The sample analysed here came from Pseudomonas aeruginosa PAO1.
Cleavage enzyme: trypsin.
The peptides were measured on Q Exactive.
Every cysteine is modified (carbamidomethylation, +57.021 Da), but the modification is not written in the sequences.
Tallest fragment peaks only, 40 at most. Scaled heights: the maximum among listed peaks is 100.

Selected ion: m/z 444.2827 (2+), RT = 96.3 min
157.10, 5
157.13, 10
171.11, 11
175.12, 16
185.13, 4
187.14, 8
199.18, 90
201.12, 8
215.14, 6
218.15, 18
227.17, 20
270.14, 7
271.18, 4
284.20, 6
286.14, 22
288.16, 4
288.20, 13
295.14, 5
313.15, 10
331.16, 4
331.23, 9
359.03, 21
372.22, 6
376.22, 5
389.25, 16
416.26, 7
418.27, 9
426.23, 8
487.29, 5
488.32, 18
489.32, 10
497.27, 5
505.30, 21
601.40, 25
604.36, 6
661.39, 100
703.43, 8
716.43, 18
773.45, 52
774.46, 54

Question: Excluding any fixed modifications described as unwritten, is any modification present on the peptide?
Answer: No modification to report.

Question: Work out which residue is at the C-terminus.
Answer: Residue: lysine (K).

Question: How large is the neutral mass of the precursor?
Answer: Mass (neutral) 886.551 Da, computed as (m/z − 1.00728) × 2.

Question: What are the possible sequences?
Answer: LLGVSSLAK
ID confidence: 99%

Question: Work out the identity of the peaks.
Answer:
661.39  y7
199.18  a2
505.30  y5
227.17  b2
218.15  y2
157.13  int. LA-CO
331.23  y3
418.27  y4
201.12  y2-NH3
270.14  int. SSL-H2O
284.20  b3
604.36  y6
157.10  int. GV
487.29  y5-H2O
331.16  int. GVSS
185.13  int. LA
288.16  int. SSL
Another precursor seems to contribute: IGDLVTIR (2+), giving b2 171.11, y1 175.12, b3 286.14, y2 288.20, y3 389.25, y4 488.32, y5 601.40, y6 716.43, y7 773.45